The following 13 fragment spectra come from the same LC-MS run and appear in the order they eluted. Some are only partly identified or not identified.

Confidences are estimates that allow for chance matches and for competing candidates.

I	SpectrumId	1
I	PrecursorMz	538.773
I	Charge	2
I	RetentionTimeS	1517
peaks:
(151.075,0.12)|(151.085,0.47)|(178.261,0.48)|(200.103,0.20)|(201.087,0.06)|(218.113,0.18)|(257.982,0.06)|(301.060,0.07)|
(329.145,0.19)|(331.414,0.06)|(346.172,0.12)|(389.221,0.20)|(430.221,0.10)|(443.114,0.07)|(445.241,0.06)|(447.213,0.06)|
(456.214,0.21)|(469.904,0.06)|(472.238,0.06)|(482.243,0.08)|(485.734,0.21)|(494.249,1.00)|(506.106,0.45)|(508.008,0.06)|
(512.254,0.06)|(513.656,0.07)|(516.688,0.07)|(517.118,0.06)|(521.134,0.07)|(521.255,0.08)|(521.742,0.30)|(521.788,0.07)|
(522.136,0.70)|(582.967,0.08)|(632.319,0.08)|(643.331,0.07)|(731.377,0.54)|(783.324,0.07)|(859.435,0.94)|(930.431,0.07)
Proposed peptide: KIM[Oxidation]DQVQQA
Posterior probability: 95%
Identified fragments: 494.249 b8++ | 859.435 b7 | 731.377 b6 | 485.734 b8-NH3++ | 389.221 b3 | 200.103 y2-H2O | 329.145 y3-NH3 | 218.113 y2 | 346.172 y3 | 430.221 b7++ | 930.431 y8-H2O | 445.241 y4 | 201.087 y2-NH3

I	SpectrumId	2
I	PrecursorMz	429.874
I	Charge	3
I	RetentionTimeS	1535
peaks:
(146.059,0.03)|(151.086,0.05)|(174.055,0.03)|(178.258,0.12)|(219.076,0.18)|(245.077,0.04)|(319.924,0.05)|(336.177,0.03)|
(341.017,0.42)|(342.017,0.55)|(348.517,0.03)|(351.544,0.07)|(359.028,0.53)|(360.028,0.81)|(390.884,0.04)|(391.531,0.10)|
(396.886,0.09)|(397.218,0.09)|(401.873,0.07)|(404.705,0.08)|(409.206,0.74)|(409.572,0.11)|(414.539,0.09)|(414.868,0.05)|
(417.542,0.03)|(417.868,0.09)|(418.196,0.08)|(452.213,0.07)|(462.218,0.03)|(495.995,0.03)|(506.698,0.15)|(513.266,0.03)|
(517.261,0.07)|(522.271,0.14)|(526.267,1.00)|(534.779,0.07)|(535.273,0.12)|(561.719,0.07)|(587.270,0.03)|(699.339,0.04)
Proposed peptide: unassigned

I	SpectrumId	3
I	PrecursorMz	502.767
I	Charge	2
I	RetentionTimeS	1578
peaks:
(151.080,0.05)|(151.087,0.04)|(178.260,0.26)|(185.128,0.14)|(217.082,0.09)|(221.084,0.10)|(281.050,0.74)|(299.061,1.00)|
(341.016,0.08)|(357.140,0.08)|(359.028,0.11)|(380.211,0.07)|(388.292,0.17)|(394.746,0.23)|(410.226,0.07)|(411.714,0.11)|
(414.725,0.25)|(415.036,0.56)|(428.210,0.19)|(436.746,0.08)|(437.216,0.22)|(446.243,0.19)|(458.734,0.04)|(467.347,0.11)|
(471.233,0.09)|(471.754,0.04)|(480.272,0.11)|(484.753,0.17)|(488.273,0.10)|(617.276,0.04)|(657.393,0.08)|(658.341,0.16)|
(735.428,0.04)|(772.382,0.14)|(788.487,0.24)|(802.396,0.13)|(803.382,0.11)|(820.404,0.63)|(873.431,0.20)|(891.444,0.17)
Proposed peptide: IADKTENTL
Posterior probability: 99%
Identified fragments: 820.404 y7 | 437.216 b8++ | 873.431 b8 | 428.210 b8-H2O++ | 891.444 y8 | 658.341 b6 | 772.382 b7 | 185.128 b2 | 802.396 y7-H2O | 803.382 y7-NH3

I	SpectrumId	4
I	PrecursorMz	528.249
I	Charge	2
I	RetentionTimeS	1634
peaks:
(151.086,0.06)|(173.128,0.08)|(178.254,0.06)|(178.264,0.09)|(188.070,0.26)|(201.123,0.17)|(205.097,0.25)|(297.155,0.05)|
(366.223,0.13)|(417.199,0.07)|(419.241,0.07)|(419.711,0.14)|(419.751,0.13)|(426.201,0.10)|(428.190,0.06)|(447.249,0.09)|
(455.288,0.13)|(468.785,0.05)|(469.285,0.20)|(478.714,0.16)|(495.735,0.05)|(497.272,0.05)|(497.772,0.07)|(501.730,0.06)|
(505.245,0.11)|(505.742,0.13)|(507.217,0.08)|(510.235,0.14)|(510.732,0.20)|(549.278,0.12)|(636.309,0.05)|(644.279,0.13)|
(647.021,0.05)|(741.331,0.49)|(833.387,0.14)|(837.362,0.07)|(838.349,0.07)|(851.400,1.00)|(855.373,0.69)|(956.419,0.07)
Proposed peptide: VTNPHSSQW
Posterior probability: 99%
Identified fragments: 851.400 b8 | 855.373 y7 | 741.331 y6 | 205.097 y1 | 201.123 b2 | 478.714 y8++ | 833.387 b8-H2O | 644.279 y5 | 549.278 b5 | 426.201 b8++ | 507.217 y4 | 173.128 a2 | 417.199 b8-H2O++ | 837.362 y7-H2O | 838.349 y7-NH3 | 956.419 y8 | 428.190 y7++ | 297.155 b3-H2O | 636.309 b6

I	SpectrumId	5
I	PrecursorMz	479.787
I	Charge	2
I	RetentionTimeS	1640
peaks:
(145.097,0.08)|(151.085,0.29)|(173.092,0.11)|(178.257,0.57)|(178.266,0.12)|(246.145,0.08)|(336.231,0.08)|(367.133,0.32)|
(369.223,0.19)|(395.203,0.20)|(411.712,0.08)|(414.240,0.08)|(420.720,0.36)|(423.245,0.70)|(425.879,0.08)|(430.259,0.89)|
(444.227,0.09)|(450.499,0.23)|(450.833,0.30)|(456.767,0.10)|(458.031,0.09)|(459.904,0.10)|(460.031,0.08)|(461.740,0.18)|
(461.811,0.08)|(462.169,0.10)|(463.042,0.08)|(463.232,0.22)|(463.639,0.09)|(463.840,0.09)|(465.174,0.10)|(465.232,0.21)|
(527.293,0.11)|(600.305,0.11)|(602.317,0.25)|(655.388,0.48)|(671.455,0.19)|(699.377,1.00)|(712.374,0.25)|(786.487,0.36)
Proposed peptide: TADGRVVKL
Posterior probability: 90%
Identified fragments: 699.377 b7 | 786.487 y7 | 671.455 y6 | 173.092 b2 | 600.305 b6 | 336.231 y6++ | 145.097 a2 | 414.240 b8++

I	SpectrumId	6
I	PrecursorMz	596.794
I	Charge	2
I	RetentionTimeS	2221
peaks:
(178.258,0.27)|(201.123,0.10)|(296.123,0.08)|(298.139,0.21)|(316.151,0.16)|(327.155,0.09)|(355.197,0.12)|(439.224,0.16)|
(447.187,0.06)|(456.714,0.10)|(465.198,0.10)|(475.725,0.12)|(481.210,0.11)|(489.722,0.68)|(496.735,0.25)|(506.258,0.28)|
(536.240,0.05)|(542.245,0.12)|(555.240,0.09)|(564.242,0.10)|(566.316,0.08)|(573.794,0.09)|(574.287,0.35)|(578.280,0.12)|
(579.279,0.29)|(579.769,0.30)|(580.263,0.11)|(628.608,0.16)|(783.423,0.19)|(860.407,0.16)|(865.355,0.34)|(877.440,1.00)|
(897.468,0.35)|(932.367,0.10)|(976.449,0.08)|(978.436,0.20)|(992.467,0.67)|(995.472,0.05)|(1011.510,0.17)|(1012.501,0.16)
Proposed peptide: VTDPEKLNNY
Posterior probability: 99%
Identified fragments: 877.440 y7 | 992.467 y8 | 897.468 b8 | 506.258 b9++ | 496.735 y8++ | 298.139 b3-H2O | 783.423 b7 | 1011.510 b9 | 439.224 y7++ | 316.151 b3 | 860.407 y7-NH3 | 355.197 internal-PEK | 542.245 b5 | 201.123 b2 | 296.123 y2

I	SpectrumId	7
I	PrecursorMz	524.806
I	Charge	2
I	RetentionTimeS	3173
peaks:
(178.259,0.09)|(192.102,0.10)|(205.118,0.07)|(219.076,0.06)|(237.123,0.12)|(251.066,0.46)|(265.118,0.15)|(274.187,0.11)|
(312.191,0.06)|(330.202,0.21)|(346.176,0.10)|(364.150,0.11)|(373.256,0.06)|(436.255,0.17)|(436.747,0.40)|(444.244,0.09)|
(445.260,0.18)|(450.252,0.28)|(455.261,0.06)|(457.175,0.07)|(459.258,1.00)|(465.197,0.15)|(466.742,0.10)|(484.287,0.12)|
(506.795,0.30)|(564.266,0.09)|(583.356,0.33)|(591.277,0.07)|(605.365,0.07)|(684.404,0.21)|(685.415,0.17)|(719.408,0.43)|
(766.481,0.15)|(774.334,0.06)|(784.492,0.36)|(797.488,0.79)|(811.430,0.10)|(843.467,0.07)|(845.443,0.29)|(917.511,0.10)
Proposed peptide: YTVKINPTL
Posterior probability: 99%
Identified fragments: 459.258 b8++ | 719.408 b6 | 784.492 y7 | 450.252 b8-H2O++ | 330.202 y3 | 766.481 y7-H2O | 265.118 b2 | 237.123 a2 | 917.511 b8 | 346.176 b3-H2O | 444.244 y4 | 605.365 b5 | 312.191 y3-H2O

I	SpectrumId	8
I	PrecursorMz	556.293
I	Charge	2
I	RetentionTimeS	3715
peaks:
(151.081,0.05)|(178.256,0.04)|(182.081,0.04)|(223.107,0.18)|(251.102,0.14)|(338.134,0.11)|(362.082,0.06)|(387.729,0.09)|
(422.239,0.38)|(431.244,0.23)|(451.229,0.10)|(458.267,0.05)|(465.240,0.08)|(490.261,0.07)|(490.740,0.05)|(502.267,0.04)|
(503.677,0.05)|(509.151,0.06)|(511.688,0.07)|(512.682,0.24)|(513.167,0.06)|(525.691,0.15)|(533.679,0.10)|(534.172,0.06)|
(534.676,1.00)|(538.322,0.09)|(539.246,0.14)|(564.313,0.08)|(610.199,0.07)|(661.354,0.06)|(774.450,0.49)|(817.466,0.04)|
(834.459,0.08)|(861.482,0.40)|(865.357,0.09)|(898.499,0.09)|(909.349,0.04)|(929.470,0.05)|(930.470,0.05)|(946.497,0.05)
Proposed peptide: SYSPLLREF
Posterior probability: 99%
Identified fragments: 774.450 y6 | 861.482 y7 | 422.239 y7-H2O++ | 431.244 y7++ | 223.107 a2 | 251.102 b2 | 338.134 b3 | 451.229 y3 | 387.729 y6++ | 564.313 y4 | 465.240 b8-NH3++ | 661.354 b6 | 946.497 b8 | 930.470 b8-NH3 M+1 | 929.470 b8-NH3

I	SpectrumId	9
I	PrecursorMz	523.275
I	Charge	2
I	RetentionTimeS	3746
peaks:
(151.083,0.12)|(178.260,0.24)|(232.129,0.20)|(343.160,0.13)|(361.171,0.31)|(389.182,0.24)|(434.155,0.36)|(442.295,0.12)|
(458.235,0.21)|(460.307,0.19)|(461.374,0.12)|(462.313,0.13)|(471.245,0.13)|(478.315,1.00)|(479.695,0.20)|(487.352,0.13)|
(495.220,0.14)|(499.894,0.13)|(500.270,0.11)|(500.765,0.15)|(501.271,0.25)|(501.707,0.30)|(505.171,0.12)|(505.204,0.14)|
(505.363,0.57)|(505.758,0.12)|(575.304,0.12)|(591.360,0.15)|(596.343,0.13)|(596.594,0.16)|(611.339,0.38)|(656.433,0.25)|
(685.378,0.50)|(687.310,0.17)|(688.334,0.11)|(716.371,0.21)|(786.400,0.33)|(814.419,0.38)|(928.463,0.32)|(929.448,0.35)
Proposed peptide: ILDETLENV
Posterior probability: 99%
Identified fragments: 685.378 b6 | 814.419 b7 | 928.463 b8 | 361.171 y3 | 232.129 y2 | 471.245 b4 | 343.160 y3-H2O | 575.304 y5

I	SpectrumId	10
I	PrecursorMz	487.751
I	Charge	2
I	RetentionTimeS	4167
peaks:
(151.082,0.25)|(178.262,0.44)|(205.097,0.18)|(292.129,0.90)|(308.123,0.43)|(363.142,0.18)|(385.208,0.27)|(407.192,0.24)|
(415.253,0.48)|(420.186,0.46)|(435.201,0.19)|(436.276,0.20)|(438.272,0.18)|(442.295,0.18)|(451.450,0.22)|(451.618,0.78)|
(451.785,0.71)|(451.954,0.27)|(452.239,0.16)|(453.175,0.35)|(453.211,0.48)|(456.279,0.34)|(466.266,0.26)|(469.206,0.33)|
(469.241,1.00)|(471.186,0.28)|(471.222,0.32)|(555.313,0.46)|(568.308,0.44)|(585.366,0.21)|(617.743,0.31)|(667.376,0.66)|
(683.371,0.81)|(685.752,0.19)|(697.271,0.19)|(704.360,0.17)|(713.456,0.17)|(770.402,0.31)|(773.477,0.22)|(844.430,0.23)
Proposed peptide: VGLDVAQSW
Posterior probability: 85%
Identified fragments: 292.129 y2 | 683.371 b7 | 555.313 b6 | 420.186 y3 | 770.402 b8 | 385.208 b4 | 466.266 b5-H2O | 205.097 y1

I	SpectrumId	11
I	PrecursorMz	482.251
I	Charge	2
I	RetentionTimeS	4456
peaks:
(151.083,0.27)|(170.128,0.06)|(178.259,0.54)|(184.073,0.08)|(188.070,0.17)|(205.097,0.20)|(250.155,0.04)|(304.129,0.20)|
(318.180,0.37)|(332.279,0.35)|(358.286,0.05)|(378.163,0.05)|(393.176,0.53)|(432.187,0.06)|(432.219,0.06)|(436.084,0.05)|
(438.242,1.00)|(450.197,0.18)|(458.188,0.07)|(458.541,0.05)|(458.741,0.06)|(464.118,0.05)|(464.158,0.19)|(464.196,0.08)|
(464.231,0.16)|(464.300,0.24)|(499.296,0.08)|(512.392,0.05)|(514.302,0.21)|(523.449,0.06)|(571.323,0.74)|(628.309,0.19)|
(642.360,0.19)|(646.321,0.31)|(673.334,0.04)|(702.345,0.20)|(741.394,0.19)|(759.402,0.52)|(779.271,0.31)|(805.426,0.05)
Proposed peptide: GTYAGPVLW
Posterior probability: 99%
Identified fragments: 571.323 y5 | 393.176 b4 | 759.402 b8 | 318.180 y2 | 646.321 b7 | 514.302 y4 | 304.129 b3-H2O | 205.097 y1 | 741.394 b8-H2O | 642.360 y6 | 628.309 b7-H2O | 450.197 b5 | 432.187 b5-H2O | 805.426 y7

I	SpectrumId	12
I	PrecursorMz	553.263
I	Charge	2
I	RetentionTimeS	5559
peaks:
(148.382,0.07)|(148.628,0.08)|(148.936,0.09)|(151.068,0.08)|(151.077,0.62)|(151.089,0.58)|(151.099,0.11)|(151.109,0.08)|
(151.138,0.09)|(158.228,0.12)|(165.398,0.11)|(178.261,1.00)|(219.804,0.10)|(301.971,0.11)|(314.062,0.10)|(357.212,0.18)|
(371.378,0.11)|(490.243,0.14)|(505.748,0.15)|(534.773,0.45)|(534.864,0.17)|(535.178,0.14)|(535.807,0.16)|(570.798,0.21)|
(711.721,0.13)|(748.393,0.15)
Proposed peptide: no reliable match

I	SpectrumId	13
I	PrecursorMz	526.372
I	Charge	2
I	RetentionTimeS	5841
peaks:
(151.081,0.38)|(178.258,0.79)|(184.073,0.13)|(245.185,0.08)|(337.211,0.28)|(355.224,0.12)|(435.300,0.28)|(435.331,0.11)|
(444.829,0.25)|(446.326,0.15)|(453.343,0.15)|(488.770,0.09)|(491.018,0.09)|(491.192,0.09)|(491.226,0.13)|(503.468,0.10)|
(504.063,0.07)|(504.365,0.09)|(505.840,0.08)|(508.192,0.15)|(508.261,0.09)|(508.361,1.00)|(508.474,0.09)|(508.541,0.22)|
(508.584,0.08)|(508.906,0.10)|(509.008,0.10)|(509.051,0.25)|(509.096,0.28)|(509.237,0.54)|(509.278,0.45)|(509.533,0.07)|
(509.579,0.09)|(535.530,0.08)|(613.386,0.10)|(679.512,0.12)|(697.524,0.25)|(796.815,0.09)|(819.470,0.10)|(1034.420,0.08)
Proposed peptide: unidentified

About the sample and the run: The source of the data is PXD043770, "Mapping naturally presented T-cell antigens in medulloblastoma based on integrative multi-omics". This sample is of Homo sapiens origin. Protease treatment was omitted before the peptides were measured. Fragmentation was carried out by CID, with Orbitrap Fusion Lumos as the instrument.